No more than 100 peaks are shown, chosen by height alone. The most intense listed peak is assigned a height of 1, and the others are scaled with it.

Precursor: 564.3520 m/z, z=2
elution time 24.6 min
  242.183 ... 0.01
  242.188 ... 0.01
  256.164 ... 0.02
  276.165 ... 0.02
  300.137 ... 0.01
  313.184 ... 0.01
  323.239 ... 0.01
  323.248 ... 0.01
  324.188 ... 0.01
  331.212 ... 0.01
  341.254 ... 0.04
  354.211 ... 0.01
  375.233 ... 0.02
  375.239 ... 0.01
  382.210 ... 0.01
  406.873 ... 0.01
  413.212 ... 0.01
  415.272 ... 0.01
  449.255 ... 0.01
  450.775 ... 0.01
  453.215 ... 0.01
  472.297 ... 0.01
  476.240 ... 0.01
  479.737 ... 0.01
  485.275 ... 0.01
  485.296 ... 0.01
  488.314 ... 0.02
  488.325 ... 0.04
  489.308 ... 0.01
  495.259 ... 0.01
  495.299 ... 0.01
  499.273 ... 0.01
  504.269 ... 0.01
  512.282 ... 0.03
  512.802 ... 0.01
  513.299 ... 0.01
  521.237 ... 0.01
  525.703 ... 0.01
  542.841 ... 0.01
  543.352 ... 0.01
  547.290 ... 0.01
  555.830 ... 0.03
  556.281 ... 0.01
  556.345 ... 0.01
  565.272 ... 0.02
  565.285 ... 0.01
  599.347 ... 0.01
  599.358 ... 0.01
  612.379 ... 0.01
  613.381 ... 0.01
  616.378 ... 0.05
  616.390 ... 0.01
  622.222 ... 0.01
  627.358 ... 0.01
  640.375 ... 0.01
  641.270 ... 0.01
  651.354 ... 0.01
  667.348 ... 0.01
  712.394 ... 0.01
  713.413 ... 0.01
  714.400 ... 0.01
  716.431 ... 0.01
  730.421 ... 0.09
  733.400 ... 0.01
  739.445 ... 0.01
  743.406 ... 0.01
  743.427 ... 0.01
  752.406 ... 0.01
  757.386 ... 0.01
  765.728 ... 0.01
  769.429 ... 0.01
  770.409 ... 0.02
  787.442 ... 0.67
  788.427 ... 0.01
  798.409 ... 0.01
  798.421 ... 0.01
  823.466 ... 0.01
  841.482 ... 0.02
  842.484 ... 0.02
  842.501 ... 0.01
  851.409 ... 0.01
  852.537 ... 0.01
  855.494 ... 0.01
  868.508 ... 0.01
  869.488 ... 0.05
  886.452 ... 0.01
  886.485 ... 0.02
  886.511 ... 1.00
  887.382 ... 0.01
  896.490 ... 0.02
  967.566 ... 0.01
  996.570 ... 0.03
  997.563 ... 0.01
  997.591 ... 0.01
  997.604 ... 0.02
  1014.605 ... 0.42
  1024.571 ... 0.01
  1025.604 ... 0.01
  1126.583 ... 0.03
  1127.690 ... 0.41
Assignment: IKVGNQLVTR
Conf.: 99%
Modifications: none; Chemical formula: C49H90N16O14; Monoisotopic mass: 1126.6822 Da; Error: +6.4 ppm; Backbone bonds with an ion: 8 of 9; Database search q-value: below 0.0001; From protein: T9SS C-terminal target domain-containing protein (D1632_13735, A0A3M7L7E2); Organism: Chryseobacterium nematophagum; Order not fixed by the main ion series: T9-R10
Peak annotations:
b(2)+	242.19
y(2)+	276.17
b(3)-H2O+	323.25
b(3)+	341.25
y(3)+	375.23
GNQL internal	413.21
y(4)+	488.31
p-NH3++	555.83
y(5)-NH3+	599.35
a(6)+	612.38
a(6)+ iso1	613.38
y(5)+	616.38
b(6)+	640.38
y(6)+	730.42
y(7)-H2O+	769.43
y(7)-NH3+	770.41
y(7)+	787.44
b(8)+	852.54
y(8)-H2O+	868.51
y(8)-NH3+	869.49
y(8)+	886.51
y(9)+	1014.61
p+	1127.69

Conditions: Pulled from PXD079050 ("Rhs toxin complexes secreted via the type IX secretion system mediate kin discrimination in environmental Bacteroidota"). Sample organism: Chryseobacterium nematophagum. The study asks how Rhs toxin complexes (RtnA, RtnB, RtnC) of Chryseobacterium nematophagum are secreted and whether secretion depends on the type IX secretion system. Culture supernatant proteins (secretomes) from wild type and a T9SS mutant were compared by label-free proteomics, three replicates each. Sample conditions: material: culture supernatant (secreted proteins); genotype: wild type; time: overnight culture; extract: TCA precipitation. The proteins were cleaved with trypsin. Data were collected on timsTOF HT.